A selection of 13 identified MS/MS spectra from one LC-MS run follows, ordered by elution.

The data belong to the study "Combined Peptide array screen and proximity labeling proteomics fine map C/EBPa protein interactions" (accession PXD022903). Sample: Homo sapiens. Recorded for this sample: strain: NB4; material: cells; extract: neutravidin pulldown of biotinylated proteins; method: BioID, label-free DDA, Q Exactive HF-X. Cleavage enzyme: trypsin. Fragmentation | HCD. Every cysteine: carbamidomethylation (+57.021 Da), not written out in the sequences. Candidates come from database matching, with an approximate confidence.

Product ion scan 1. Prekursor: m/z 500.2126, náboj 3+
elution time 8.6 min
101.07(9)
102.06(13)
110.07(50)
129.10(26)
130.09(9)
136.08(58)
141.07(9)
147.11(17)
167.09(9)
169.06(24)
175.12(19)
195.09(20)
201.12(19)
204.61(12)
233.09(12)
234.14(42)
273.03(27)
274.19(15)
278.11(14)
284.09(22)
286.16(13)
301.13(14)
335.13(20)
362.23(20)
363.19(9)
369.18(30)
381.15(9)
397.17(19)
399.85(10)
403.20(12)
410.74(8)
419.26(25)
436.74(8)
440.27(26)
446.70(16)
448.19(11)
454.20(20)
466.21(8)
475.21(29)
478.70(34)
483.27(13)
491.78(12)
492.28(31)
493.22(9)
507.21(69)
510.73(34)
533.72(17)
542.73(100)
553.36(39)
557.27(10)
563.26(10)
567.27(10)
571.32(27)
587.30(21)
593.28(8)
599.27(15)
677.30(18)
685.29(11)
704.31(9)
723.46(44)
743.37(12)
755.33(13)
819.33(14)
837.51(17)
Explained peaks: 147.11 y1, 234.14 y2, 363.19 y3, 557.27 y5, 704.31 y6, 819.33 y7, 478.70 y8^2, 507.21 y9^2, 542.73 y10^2, 599.27 y11^2, 399.85 y11^3, 685.29 y13^2, 129.10 y1-18, 130.09 y1-17, 755.33 y7-64, 446.70 y8-64^2, 475.21 y9-64^2, 510.73 y10-64^2, 533.72 y10-18^2, 567.27 y11-64^2, 169.06 b2-18, 284.09 b3-18, 397.17 b4-18, 102.06 a1, 381.15 internal AGHD, 110.07 immonium H
Candidate sequences: {"EGDLAGHDM(ox)GHESK": "secure, 99%"}
Modified residues: oxidation on M9; Mass error: +0.4 ppm
Probably co-isolated: YNGLIHRK (2+), giving 278.11 b2, 335.13 b3, 440.27 y3, 553.36 y4, 723.46 y6, 837.51 y7

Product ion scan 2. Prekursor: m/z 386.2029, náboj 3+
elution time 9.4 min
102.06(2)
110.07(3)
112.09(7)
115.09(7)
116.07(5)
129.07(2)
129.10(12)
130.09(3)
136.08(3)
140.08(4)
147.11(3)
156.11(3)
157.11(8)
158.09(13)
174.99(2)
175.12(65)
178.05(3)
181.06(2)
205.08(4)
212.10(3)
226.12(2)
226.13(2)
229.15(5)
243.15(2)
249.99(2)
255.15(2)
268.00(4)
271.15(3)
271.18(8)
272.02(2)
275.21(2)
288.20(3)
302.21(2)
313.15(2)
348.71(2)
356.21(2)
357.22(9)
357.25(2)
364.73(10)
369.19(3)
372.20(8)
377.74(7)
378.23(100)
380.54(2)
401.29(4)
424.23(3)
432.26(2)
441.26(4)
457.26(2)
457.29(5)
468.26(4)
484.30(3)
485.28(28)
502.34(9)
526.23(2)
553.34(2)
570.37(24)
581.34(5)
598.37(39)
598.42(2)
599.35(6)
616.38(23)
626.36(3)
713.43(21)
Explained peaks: 147.11 y1, 275.21 y2, 457.26 y8^2, 129.10 y1-18, 130.09 y1-17, 313.15 a3
Candidate sequences: {"QDPQNADLKK": "probable, 90%"}
Modified residues: none; Mass error: -1.3 ppm

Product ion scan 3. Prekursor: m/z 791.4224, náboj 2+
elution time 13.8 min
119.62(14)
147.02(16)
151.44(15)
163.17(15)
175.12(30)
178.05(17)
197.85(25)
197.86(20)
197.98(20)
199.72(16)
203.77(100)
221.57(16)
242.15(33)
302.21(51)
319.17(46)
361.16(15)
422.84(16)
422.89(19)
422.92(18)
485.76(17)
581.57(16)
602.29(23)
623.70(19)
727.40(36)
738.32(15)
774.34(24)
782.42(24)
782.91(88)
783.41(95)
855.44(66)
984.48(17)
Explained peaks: 175.12 y1, 319.17 y3, 602.29 y6, 855.44 y8, 984.48 y9, 242.15 b3, 727.40 b7, 782.42 p-18^2, 782.91 p-17^2, 783.41 p-17^2 13C
Candidate sequences: {"AVAVKEEPRGPEGSR": "probable, 90%"}
Modified residues: none; Mass error: +2.0 ppm

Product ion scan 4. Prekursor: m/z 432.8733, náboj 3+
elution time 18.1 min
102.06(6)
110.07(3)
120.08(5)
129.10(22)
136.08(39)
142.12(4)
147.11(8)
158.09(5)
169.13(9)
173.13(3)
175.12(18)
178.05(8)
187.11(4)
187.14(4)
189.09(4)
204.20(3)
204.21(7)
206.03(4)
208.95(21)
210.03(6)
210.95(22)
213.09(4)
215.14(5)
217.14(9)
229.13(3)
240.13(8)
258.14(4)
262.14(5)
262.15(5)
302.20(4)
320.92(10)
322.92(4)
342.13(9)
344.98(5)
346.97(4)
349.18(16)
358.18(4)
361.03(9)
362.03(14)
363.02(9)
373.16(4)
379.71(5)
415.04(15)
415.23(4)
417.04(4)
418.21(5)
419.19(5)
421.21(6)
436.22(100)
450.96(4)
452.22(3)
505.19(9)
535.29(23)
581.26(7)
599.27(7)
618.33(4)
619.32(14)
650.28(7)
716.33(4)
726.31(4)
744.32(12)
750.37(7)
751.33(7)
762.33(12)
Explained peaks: 175.12 y1, 262.15 y2, 349.18 y3, 436.22 y4, 535.29 y5, 258.14 b2, 599.27 b5, 762.33 b6, 158.09 y1-17, 418.21 y4-18, 419.19 y4-17, 240.13 b2-18, 452.22 b4-18, 581.26 b5-18, 744.32 b6-18, 102.06 a1, 187.11 internal VS, 213.09 internal PD, 342.13 internal PDE, 505.19 internal PDEY, 136.08 immonium Y
Candidate sequences: {"EKPDEYVSSSR": "secure, 99%"}
Modified residues: none; Mass error: -1.0 ppm

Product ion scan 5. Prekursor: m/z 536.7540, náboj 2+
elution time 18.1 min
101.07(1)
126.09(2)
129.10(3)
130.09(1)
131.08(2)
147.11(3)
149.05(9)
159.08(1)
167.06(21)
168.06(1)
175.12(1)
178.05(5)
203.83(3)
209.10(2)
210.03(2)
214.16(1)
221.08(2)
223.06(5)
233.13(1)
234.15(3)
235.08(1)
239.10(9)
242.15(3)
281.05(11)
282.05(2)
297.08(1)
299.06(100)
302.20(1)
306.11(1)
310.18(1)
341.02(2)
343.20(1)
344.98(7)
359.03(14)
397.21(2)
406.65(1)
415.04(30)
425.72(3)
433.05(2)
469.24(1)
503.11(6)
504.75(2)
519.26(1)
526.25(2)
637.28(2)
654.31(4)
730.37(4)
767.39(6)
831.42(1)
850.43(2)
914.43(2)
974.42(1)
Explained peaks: 147.11 y1, 234.15 y2, 397.21 y3, 526.25 y4, 654.31 y5, 767.39 y6, 914.43 y7, 159.08 b2, 306.11 b3, 129.10 y1-18, 130.09 y1-17, 637.28 y5-17, 850.43 y7-64, 131.08 a2, 504.75 p-64^2, 101.07 immonium Q
Candidate sequences: {"ASM(ox)LQEYSK": "probable, 90%"}
Modified residues: oxidation on M3; Mass error: +2.6 ppm

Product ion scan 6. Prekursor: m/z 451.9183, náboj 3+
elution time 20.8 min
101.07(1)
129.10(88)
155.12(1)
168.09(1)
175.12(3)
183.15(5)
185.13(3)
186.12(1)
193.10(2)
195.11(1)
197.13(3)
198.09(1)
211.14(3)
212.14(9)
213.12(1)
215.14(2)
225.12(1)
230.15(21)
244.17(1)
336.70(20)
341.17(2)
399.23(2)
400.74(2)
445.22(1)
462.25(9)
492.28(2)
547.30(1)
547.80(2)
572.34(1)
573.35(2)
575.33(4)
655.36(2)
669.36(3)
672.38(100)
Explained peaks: 244.17 y2, 669.36 y6, 399.23 y7^2, 492.28 y9^2, 129.10 y1-18, 547.30 y10-18^2, 547.80 y10-17^2, 225.12 b2-18, 215.14 a2, 101.07 immonium Q
Candidate sequences: {"ELQSVKPQEAPK": "probable, 90%"}
Modified residues: none; Mass error: +2.3 ppm

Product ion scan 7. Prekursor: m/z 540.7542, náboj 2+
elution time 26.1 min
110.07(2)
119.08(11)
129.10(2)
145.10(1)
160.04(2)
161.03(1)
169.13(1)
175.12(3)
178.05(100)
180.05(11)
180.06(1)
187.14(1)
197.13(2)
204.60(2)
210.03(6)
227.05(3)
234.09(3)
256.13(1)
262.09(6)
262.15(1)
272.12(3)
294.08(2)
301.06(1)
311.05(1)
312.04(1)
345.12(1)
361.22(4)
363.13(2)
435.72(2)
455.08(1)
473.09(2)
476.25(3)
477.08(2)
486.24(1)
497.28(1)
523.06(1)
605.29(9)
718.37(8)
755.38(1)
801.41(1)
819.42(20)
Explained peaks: 175.12 y1, 262.15 y2, 361.22 y3, 476.25 y4, 605.29 y5, 718.37 y6, 819.42 y7, 262.09 b2, 363.13 b3, 801.41 y7-18, 345.12 b3-18, 234.09 a2
Candidate sequences: {"TCTIEDVSR": "secure, 99%"}
Modified residues: only the fixed ones; Mass error: +2.0 ppm

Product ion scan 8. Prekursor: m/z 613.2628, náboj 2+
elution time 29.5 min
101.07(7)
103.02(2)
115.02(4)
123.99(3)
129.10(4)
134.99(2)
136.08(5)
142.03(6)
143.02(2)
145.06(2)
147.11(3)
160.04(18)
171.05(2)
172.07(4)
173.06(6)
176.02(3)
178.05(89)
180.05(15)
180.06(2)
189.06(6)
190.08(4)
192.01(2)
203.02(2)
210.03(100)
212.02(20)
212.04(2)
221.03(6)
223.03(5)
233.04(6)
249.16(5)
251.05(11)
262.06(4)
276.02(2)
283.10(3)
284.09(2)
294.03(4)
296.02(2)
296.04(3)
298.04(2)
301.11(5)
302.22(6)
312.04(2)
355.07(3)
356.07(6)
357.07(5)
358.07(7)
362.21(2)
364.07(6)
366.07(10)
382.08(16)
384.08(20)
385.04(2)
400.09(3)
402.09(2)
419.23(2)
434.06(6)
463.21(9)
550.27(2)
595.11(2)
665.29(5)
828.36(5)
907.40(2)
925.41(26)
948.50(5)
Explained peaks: 147.11 y1, 362.21 y4, 419.23 y5, 550.27 y6, 665.29 y7, 828.36 y8, 925.41 y9, 463.21 y9^2, 173.06 b2, 301.11 b3, 129.10 y1-18, 907.40 y9-18, 283.10 b3-18, 284.09 b3-17, 145.06 a2, 101.07 immonium Q, 136.08 immonium Y
Candidate sequences: {"DGQPYDMGGSAK": "probable, 90%"}
Modified residues: none; Mass error: +2.4 ppm

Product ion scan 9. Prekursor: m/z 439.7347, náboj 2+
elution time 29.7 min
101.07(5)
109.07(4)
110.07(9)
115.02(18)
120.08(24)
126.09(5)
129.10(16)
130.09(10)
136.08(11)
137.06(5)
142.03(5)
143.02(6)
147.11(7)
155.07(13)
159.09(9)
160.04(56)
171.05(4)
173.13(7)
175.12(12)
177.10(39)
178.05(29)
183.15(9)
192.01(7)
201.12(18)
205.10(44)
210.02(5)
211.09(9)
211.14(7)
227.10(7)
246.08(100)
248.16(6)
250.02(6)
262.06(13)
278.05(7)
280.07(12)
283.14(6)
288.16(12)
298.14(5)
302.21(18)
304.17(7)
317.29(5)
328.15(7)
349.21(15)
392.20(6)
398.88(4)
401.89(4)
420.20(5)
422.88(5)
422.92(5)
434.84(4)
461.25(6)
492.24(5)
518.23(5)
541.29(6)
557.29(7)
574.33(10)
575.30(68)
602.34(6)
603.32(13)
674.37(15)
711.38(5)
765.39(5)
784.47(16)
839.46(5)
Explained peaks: 147.11 y1, 248.16 y2, 349.21 y3, 575.30 y5, 288.16 y5^2, 674.37 y6, 205.10 b2, 304.17 b3, 129.10 y1-18, 130.09 y1-17, 557.29 y5-18, 177.10 a2, 328.15 internal PET, 120.08 immonium F
Candidate sequences: {"GFVPETTK": "secure, 98%"}
Modified residues: none; Mass error: +0.4 ppm

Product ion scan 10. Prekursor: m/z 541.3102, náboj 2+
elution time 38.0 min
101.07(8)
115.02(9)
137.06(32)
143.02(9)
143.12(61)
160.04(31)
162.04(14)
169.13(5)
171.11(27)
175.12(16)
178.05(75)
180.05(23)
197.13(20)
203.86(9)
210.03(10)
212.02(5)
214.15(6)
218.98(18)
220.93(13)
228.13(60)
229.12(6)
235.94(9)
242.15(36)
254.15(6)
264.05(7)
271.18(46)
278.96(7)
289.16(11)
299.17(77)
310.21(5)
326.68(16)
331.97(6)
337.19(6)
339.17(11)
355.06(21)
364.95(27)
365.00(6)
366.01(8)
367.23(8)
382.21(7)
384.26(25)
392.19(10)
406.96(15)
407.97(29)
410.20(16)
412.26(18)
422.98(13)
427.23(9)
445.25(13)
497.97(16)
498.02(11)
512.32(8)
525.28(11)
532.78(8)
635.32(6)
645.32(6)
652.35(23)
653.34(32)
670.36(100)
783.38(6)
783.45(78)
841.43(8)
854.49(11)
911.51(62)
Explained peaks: 175.12 y1, 289.16 y2, 445.25 y4, 670.36 y6, 783.45 y7, 854.49 y8, 911.51 y9, 171.11 b2, 228.13 b3, 299.17 b4, 412.26 b5, 525.28 y5-17, 653.34 y6-17, 143.12 a2, 271.18 a4, 384.26 a5, 214.15 internal IQ-28, 242.15 internal IQ, 254.15 internal PGV, 382.21 internal QPGV, 101.07 immonium Q
Candidate sequences: {"GLGAIQPGVNR": "secure, 99%"}
Modified residues: none; Mass error: +1.7 ppm

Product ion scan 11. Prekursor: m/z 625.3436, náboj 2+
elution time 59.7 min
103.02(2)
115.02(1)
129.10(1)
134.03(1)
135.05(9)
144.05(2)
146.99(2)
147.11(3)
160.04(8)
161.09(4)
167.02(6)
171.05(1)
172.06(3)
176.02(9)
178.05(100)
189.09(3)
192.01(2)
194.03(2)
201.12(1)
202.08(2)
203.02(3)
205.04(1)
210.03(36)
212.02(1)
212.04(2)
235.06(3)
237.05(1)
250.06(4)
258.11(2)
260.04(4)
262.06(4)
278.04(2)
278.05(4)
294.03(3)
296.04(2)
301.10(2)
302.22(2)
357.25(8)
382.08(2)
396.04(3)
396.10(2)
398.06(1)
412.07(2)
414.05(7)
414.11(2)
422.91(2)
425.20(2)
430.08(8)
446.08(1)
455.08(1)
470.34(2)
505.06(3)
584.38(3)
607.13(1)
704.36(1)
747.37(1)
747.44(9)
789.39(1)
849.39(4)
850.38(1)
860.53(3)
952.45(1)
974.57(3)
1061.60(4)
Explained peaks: 147.11 y1, 357.25 y3, 470.34 y4, 584.38 y5, 747.44 y6, 860.53 y7, 974.57 y8, 1061.60 y9, 189.09 b2, 129.10 y1-18, 258.11 b3-18, 161.09 a2
Candidate sequences: {"TSSNLYNLPLK": "probable, 90%"}
Modified residues: none; Mass error: +1.0 ppm

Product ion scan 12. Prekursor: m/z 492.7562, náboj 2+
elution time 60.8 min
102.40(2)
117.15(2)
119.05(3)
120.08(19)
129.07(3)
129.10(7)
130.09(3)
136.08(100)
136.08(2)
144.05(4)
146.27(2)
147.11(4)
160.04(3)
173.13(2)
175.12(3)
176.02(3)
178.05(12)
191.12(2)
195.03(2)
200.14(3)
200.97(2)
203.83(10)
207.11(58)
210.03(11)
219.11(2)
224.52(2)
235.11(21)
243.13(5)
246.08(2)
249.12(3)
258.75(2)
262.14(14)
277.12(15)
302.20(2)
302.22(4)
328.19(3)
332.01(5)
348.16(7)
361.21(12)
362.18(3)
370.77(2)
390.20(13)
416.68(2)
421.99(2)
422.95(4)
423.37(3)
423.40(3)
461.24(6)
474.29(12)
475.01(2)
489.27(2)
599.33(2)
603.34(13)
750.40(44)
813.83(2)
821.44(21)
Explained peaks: 147.11 y1, 262.14 y2, 361.21 y3, 474.29 y4, 603.34 y5, 750.40 y6, 821.44 y7, 235.11 b2, 129.10 y1-18, 130.09 y1-17, 207.11 a2, 191.12 internal AF-28, 219.11 internal AF, 243.13 internal EL, 249.12 internal FE-28, 277.12 internal FE, 328.19 internal LVD, 348.16 internal AFE, 390.20 internal FEL, 461.24 internal AFEL, 489.27 internal FELV, 120.08 immonium F, 136.08 immonium Y
Candidate sequences: {"YAFELVDK": "secure, 99%"}
Modified residues: none; Mass error: +1.5 ppm

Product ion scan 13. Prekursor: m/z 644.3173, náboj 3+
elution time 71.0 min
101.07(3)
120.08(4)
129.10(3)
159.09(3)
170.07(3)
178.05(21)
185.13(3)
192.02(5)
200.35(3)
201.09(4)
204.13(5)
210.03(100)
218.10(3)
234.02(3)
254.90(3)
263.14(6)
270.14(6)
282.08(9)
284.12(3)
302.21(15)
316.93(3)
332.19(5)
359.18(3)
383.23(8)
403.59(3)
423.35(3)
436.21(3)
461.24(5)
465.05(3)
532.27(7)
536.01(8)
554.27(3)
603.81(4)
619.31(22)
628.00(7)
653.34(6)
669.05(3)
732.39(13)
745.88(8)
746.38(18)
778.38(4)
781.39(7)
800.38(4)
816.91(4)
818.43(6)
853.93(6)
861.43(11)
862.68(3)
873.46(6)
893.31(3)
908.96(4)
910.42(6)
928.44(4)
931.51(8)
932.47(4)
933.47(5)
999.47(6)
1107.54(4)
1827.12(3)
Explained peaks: 204.13 y2, 332.19 y4, 461.24 y5, 532.27 y6, 619.31 y7, 732.39 y8, 861.43 y9, 932.47 y10, 800.38 b9, 928.44 b11, 999.47 b12, 129.10 y1-18, 910.42 b11-18, 284.12 internal PAD
Candidate sequences: {"GPADSLSTAAGAAELSAEGAGK": "probable, 90%"}
Modified residues: none; Mass error: +1.1 ppm